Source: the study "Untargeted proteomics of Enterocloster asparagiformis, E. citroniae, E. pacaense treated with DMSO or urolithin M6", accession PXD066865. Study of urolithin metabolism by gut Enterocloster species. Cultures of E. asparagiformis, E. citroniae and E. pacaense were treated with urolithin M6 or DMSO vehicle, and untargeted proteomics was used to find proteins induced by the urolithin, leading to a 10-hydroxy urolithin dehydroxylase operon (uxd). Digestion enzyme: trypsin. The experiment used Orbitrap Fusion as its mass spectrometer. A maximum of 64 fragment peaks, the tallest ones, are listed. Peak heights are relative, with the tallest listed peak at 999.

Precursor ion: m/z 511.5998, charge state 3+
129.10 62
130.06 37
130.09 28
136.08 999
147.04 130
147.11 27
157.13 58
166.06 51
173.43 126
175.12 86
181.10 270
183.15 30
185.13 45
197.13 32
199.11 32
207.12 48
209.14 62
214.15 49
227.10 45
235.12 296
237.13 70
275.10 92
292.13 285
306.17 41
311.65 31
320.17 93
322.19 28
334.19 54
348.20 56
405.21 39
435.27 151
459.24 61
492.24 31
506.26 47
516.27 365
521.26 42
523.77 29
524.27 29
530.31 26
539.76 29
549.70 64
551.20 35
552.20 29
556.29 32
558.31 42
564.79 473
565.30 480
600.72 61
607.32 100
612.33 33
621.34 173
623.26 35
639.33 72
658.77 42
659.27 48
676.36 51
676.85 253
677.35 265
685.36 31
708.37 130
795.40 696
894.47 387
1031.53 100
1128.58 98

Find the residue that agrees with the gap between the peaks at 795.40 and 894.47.
gap=99.07; residue=valine (V); residue mass=99.07

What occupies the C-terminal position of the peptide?
Arginine, symbol R.

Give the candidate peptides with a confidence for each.
YQIPHVSTGDIFR
Estimated probability: 99%

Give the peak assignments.
136.08 = Y immonium, 175.12 = y(1), 207.12 = int PH-28, 209.14 = int HV-28, 235.12 = int PH, 237.13 = int HV, 275.10 = b(2)-17, 292.13 = b(2), 311.65 = b(5)-17(2+), 320.17 = b(5)(2+), 322.19 = y(2), 334.19 = int PHV, 348.20 = int IPH, 405.21 = b(3), 435.27 = y(3), 516.27 = y(9)(2+), 564.79 = y(10)(2+), 565.30 = y(10)(2+) isotope, 607.32 = y(5), 612.33 = y(11)-18(2+), 621.34 = y(11)(2+), 639.33 = b(5), 676.36 = y(12)-18(2+), 676.85 = y(12)-17(2+), 677.35 = y(12)-17(2+) isotope, 685.36 = y(12)(2+), 708.37 = y(6), 795.40 = y(7), 894.47 = y(8), 1031.53 = y(9), 1128.58 = y(10)

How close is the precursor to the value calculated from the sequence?
Computed m/z 511.6001, giving -0.5 ppm error.